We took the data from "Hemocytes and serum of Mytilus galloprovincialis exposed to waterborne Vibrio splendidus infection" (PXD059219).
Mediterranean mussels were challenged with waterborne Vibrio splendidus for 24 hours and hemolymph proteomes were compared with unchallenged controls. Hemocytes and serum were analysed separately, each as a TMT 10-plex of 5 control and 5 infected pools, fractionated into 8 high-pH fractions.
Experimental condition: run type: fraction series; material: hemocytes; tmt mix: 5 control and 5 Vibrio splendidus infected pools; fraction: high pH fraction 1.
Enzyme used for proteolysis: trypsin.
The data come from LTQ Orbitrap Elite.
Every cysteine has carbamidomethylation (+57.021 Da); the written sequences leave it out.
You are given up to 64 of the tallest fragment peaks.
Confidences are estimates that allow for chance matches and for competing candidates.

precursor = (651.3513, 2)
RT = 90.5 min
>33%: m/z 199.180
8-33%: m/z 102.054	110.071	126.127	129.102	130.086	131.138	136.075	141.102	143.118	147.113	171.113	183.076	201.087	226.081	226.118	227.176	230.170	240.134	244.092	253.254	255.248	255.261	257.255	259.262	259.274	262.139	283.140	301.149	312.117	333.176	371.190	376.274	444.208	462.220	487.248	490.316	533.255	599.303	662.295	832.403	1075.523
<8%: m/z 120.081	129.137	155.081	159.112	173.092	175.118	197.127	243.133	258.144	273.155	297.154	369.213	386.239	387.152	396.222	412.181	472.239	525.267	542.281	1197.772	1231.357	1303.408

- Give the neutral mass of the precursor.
  Evaluating 2 × (m/z − 1.00728) gives 1300.688 Da.

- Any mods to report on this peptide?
  No modifications to list.

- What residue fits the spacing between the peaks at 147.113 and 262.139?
  With a residue mass of 115.027, aspartate (D) matches the gap of 115.026.

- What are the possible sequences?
  IIGSVGIEAEADK
Chance of being right: 0.99
Runners-up: none

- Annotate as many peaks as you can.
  {"y1": 147.113, "y2": 262.139, "y3": 333.176, "y4": 462.220, "y5": 533.255, "y6": 662.295, "y8": 832.403, "y11": 1075.523, "b2": 227.176, "y1-H2O": 129.102, "y1-NH3": 130.086, "y4-H2O": 444.208, "a2": 199.180, "internal IGS-H2O": 240.134, "internal IGS": 258.144, "internal GSVG": 301.149, "internal GIEA": 371.190, "internal AEAD": 387.152, "Imm-E": 102.054}

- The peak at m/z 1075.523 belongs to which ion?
  The m/z 1075.523 peak is y11, meaning the last 11 residues (GSVGIEAEADK), charge 1+.